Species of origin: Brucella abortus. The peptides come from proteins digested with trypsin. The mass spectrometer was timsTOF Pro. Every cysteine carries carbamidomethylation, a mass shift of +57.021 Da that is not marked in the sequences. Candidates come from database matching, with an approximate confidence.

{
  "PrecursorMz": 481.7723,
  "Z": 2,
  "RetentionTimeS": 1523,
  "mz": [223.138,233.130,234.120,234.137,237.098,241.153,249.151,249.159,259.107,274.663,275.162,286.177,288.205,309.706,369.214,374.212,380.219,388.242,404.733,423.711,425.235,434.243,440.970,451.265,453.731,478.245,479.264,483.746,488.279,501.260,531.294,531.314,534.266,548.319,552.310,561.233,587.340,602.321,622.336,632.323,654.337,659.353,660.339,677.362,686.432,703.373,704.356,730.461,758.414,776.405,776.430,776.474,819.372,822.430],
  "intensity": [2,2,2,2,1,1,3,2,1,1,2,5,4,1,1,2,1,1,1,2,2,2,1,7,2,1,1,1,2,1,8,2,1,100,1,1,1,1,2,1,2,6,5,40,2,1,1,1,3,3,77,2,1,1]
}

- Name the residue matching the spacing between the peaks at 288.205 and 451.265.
  Between the peaks lies a gap of 163.060, matching tyrosine (Y), for which the residue mass is 163.063.

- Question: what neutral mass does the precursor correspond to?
  961.530 Da; that is (m/z − 1.00728) times 2.

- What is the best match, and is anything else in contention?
  SVVEPYIR (prob. 99%)

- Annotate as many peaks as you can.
  y4 = 548.319, y6 = 776.430, y5 = 677.362, y4-NH3 = 531.294, y3 = 451.265, y5-H2O = 659.353, b3 = 286.177, y5-NH3 = 660.339, y2 = 288.205, y6-H2O = 758.414, y3-NH3 = 434.243, y4 2+ = 274.663

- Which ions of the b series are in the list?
  b3.

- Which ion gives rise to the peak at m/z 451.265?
  The ion y3 gives the peak at m/z 451.265; it corresponds to the last 3 residues (YIR), charge 1+.

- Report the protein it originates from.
  Methionine adenosyltransferase (metK, Q57AA5), residues 235 to 242.